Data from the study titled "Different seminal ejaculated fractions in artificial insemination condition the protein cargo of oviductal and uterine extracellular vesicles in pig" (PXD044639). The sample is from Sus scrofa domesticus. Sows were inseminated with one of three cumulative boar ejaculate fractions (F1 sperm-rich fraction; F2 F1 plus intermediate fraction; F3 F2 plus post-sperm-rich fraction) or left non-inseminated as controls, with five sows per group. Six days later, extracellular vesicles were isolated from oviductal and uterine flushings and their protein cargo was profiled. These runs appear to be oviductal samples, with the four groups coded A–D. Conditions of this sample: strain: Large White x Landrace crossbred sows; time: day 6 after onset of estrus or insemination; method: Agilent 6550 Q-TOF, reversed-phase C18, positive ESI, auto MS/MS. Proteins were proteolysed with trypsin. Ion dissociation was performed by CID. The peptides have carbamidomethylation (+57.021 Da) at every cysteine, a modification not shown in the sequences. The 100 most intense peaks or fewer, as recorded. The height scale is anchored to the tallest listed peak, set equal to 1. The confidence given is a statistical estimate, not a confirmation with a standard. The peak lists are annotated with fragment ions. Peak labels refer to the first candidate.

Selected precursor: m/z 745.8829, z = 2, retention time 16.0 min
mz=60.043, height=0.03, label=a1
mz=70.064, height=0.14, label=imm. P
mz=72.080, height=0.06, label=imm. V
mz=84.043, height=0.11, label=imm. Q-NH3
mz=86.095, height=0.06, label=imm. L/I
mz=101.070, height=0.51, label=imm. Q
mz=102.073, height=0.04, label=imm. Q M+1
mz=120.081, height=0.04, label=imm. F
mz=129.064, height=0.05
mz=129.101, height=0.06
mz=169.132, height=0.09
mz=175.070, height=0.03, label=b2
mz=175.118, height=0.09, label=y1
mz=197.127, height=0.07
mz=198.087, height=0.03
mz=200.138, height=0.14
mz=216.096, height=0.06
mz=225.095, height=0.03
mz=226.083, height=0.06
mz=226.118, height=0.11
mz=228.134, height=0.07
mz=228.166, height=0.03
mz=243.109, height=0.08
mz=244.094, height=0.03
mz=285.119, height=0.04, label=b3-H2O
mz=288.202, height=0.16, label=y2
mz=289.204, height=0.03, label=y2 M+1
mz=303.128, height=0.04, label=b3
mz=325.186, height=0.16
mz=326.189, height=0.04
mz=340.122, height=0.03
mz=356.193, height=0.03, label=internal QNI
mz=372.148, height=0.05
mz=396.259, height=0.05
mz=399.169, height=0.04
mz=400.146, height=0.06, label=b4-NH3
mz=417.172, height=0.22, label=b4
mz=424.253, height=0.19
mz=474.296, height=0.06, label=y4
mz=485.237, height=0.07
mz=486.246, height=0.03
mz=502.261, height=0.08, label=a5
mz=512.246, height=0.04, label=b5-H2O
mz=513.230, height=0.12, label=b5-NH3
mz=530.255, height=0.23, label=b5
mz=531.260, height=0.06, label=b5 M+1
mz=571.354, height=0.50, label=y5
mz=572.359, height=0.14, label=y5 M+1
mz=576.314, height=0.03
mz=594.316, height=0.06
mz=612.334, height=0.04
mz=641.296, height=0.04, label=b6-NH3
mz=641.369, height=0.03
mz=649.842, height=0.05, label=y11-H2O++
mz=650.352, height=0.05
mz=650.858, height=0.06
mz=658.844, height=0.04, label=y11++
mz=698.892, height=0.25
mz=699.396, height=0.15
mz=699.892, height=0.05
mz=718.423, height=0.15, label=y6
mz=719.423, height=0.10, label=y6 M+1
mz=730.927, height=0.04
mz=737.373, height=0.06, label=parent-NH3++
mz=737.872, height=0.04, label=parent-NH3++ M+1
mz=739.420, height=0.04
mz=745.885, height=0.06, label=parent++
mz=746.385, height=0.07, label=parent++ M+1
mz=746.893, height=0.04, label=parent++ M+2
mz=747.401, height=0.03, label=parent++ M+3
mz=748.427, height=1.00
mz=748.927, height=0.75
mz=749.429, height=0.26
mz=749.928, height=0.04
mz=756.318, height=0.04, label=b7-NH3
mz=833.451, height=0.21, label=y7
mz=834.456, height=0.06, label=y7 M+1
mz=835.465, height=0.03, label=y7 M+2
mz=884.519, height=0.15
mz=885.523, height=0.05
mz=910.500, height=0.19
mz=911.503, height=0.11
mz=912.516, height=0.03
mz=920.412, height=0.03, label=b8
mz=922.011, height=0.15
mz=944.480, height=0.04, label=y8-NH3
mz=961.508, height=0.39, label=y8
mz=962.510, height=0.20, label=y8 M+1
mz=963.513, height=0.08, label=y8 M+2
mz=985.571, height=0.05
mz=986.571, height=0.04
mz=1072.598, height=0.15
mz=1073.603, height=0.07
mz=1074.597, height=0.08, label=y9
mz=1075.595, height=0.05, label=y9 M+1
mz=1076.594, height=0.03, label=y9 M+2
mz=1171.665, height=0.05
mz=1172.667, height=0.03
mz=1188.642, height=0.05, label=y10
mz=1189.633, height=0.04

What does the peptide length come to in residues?
Number of residues: 13.

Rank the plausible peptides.
SSQNIQDFPSVLR
Certainty: 0.99

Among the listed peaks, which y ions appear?
y1, y2, y4, y5, y6, y7, y8, y9, y10 and y11.

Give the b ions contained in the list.
b2, b3, b4, b5 and b8.

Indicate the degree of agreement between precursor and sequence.
Theoretical m/z 745.8835; mass error -0.8 ppm.